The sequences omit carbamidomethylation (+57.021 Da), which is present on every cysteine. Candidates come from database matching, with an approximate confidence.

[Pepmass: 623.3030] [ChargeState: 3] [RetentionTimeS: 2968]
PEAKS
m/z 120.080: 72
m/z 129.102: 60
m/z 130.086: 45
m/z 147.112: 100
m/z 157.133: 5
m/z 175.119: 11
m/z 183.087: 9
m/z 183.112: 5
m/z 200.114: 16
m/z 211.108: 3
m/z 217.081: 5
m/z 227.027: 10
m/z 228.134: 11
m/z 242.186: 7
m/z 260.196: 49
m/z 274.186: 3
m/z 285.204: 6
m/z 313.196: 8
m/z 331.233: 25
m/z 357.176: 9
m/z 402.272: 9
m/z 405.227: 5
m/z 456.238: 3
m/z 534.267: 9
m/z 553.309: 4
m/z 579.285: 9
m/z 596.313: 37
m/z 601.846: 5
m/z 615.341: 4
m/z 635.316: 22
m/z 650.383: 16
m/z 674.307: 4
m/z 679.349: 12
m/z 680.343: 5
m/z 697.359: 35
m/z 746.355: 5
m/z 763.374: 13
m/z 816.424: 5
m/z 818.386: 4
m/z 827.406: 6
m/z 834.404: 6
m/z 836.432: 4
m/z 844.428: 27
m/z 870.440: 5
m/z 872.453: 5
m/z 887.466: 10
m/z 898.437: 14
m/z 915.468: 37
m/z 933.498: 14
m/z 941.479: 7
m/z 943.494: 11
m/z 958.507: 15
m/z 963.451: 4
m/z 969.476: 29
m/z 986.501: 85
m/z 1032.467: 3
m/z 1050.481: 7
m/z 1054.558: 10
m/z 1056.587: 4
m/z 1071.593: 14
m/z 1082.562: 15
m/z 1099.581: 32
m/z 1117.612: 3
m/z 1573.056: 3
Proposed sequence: LNEVQSFSEAQTEMVR
Probability correct: 0.99
Chemical formula: C78H126N22O29S
Matched intensity: 18%
Species: Homo sapiens
Fragment assignments: Imm-F at 120.080, y1+ at 175.119, b2-NH3+ at 211.108, b2+ at 228.134, y2+ at 274.186, b3+ at 357.176, y3+ at 405.227, b4+ at 456.238, y4+ at 534.267, y5+ at 635.316, y6-NH3+ at 746.355, y6+ at 763.374, y7+ at 834.404, y8+ at 963.451, y9-H2O+ at 1032.467, y9+ at 1050.481

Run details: Species of origin: Homo sapiens. Recorded for this sample: strain: HepG2-NTCP-K7; material: cell extract; time: 5 min; extract: streptavidin bead pull-down, urea elution. Cleaved with trypsin. MS2 spectra: HCD, acquired on Orbitrap Exploris 480.